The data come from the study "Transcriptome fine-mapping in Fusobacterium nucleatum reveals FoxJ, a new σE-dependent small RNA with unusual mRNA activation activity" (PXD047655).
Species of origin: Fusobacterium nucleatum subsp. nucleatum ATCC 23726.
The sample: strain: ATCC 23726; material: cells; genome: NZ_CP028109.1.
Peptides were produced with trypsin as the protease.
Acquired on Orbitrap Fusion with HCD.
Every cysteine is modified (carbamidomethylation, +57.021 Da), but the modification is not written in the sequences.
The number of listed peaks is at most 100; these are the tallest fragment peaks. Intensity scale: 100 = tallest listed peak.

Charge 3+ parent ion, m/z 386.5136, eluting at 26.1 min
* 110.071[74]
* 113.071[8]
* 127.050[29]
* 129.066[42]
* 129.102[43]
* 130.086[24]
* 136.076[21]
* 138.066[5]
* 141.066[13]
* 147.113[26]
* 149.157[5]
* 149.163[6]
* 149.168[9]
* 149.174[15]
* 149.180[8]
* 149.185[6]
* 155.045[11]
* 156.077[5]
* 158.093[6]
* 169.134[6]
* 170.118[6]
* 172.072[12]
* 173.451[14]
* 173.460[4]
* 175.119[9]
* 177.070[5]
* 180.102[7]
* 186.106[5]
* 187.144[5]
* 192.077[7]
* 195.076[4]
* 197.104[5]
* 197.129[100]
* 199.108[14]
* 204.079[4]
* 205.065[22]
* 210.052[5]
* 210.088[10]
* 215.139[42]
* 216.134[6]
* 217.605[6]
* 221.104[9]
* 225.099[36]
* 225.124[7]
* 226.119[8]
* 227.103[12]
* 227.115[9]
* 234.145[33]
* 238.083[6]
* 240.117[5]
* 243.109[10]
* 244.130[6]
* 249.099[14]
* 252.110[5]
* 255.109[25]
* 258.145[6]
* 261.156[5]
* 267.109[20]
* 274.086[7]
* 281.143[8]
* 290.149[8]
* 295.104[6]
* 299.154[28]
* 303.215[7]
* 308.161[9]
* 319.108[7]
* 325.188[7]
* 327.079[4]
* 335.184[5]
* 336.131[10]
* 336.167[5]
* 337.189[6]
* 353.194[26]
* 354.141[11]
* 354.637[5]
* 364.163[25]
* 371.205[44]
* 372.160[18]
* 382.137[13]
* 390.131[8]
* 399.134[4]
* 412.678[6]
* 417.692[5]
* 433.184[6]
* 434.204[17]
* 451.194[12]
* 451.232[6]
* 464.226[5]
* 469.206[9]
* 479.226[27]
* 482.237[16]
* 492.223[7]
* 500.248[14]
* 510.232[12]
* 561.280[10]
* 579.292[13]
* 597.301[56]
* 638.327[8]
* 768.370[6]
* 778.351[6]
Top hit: EIM[Oxidation]GNPEHSK
Probability correct: 99%
Modifications: oxidation on M3
Matched intensity: 40%
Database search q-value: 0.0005
Protein match: Acetate kinase (ackA, Q8RED7)
Protein positions: 194-203
Species: Fusobacterium nucleatum
Residues the ladder does not order: E1-M3, G4-N5
Identified fragments:
imm. H 110.071
y1-H2O+ 129.102
y1-NH3+ 130.086
y1+ 147.113
y3++ 186.106
a2+ 215.139
y2-H2O+ 216.134
b2-H2O+ 225.124
y2+ 234.145
y5-H2O++ 290.149
y5++ 299.154
M[Oxidation]GN internal 319.108
EHS-H2O internal 336.131
y3-H2O+ 353.194
EHS internal 354.141
PEH internal 364.163
y3+ 371.205
b3-H2O+ 372.160
PEHS internal 451.194
y4-H2O+ 482.237
y4+ 500.248
y5-H2O+ 579.292
y5+ 597.301
y7+ 768.370